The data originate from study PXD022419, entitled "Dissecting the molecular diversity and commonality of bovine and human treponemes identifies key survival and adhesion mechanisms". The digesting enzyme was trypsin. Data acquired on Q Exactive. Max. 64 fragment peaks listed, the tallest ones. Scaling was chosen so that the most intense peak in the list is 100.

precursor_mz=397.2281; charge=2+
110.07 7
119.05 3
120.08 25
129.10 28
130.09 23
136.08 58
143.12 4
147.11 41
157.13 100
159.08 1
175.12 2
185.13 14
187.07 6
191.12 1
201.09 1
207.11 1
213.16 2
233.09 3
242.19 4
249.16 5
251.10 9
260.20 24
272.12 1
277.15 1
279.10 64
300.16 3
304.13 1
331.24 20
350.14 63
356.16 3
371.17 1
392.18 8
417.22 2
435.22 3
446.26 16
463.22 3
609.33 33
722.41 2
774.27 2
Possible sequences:
- ALYDALK (near certain, 99%)
Mods: none | Theoretical neutral mass: 792.4382 Da | Share of listed intensity explained: 90% | Bonds covered: 6 of 6 | Measured neutral mass: 792.442 Da
Matched peaks: 147.11 (y_1) | 260.20 (y_2) | 331.24 (y_3) | 446.26 (y_4) | 609.33 (y_5) | 722.41 (y_6) | 185.13 (b_2) | 463.22 (b_4) | 129.10 (y_1-H2O) | 130.09 (y_1-NH3) | 242.19 (y_2-H2O) | 157.13 (a_2) | 435.22 (a_4) | 159.08 (internal DA-CO) | 187.07 (internal DA) | 249.16 (internal LY-CO) | 251.10 (internal YD-CO) | 277.15 (internal LY) | 279.10 (internal YD) | 300.16 (internal DAL) | 350.14 (internal YDA) | 392.18 (internal LYD) | 136.08 (imm Y)